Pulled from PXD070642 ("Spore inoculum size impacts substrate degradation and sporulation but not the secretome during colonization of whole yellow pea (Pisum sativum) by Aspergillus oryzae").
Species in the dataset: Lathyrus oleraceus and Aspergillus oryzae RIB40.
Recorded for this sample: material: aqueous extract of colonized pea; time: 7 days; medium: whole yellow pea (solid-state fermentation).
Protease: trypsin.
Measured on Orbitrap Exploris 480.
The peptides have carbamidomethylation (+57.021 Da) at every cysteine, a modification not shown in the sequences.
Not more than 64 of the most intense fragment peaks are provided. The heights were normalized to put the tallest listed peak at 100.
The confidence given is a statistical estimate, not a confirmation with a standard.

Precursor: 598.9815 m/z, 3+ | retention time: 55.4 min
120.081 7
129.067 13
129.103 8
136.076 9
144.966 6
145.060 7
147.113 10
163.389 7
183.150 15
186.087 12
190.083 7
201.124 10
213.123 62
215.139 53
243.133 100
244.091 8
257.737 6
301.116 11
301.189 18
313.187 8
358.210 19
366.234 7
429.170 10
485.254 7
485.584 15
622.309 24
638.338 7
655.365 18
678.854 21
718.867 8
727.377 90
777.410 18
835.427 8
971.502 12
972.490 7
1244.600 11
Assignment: IEVPLSGQHSELFGPGK - confident
PTMs: none; Monoisotopic mass: 1793.9312 Da; Precursor mass error: -4.7 ppm; Intensity explained: 62%; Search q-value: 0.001; From protein: Probable alpha-galactosidase D (aglD, Q2UI87); Observed mass: 1793.923 Da
Annotated peaks:
120.081 7 immonium F
129.067 13 ?
129.103 8 y1-H2O
136.076 9 ?
144.966 6 ?
145.060 7 internal-SG
147.113 10 y1
163.389 7 ?
183.150 15 ?
186.087 12 internal-GQ
190.083 7 ?
201.124 10 internal-LS
213.123 62 ?
215.139 53 a2
243.133 100 b2
244.091 8 ?
257.737 6 ?
301.116 11 ?
301.189 18 y3
313.187 8 ?
358.210 19 y4
366.234 7 ?
429.170 10 ?
485.254 7 y14+++
485.584 15 ?
622.309 24 y12++
638.338 7 ?
655.365 18 ?
678.854 21 y13++
718.867 8 y14-NH3++
727.377 90 y14++
777.410 18 ?
835.427 8 ?
971.502 12 y9
972.490 7 ?
1244.600 11 ?